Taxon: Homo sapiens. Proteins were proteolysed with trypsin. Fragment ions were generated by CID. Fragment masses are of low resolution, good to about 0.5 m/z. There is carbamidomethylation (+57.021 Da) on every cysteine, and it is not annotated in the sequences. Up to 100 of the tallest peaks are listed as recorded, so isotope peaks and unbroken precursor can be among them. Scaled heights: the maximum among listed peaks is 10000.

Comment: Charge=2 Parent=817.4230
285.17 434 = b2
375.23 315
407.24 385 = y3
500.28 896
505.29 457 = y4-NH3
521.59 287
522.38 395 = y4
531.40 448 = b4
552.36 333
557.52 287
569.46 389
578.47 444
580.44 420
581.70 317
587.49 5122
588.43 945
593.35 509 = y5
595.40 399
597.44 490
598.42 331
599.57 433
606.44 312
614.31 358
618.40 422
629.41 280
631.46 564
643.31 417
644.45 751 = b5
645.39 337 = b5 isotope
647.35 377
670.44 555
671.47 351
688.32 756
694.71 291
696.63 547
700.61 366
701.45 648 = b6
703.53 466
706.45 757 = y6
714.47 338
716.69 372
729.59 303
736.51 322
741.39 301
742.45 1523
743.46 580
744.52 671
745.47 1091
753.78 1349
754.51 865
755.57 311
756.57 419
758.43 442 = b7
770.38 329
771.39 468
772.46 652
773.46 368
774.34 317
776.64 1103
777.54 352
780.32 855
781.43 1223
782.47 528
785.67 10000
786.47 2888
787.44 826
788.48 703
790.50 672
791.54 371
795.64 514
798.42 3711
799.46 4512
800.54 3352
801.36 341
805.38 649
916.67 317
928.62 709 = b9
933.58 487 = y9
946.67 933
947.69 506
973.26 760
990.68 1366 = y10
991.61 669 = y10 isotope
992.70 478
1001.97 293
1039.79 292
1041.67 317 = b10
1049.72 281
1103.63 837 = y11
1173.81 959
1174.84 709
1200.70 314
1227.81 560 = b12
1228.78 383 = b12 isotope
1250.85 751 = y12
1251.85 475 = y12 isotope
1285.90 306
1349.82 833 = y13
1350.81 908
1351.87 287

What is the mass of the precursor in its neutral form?
Using (m/z − 1.00728) × 2, the mass is 1632.831 Da.

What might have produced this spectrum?
HM(+15.99)VFLGGAVLADIM(+15.99)K
Confidence: 0.99